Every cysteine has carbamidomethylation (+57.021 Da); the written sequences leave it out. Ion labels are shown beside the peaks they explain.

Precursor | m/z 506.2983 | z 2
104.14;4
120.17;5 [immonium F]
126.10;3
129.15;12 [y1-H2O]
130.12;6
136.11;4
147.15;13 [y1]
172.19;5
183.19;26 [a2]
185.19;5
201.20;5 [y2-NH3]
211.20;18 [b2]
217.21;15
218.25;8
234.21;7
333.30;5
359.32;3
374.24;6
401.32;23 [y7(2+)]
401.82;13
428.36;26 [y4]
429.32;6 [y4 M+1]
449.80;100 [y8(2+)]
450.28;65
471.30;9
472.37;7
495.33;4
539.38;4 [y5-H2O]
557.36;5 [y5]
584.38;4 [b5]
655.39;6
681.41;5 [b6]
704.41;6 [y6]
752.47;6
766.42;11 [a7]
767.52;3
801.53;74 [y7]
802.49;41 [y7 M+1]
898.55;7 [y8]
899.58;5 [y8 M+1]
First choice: IPPFEPIAK
Match probability: 0.99
Mods: none
Monoisotopic mass: 1010.5801 Da
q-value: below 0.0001
Neutral mass: 1010.582 Da
Stretches of unproven order: I7-A8

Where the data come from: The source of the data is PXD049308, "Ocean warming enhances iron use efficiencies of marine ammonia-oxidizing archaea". The sample analysed here came from Nitrosopumilus maritimus SCM1. Sample details: strain: SCM1; material: whole cells; medium: trace metal clean medium with 1 mM ammonia. Proteolysis: trypsin. The mass spectrometer used for acquisition was Orbitrap Fusion. Fragment m/z values are accurate only to about 0.5.